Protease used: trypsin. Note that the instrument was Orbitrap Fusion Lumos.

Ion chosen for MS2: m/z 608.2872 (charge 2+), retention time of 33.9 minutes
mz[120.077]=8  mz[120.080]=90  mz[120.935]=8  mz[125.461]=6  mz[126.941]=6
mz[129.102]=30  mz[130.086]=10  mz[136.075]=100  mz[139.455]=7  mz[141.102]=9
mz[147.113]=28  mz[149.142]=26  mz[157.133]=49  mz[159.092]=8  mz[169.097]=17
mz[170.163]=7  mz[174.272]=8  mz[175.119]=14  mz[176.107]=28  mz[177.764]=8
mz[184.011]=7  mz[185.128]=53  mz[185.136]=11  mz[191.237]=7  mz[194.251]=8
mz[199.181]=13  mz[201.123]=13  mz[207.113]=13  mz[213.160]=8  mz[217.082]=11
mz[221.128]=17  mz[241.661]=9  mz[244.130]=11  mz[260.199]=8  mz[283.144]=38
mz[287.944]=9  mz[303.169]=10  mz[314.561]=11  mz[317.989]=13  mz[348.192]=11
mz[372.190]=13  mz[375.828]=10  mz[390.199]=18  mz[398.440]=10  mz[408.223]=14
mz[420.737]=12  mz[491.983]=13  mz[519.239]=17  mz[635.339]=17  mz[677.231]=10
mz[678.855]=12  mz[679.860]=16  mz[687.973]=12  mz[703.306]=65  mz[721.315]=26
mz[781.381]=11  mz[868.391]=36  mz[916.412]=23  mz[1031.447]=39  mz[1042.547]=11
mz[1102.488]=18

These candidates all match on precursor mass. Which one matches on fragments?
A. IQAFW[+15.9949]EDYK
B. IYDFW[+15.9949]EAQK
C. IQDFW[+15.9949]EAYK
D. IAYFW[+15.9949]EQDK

The peptide is IAYFW[+15.9949]EQDK (D).

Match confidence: 0.90
Assigned peaks:
- immonium Y, 136.075
- immonium F, 120.080
- y(5)-18, 703.306
- b(2), 185.128
- a(2), 157.133
- y(7), 1031.447
- y(6), 868.391
- y(1)-18, 129.102
- y(1), 147.113
- y(5), 721.315
- y(8), 1102.488
- y(3), 390.199
- y(4), 519.239
- y(3)-18, 372.190
- b(3), 348.192
- y(2)-18, 244.130
- y(1)-17, 130.086
- immonium W, 159.092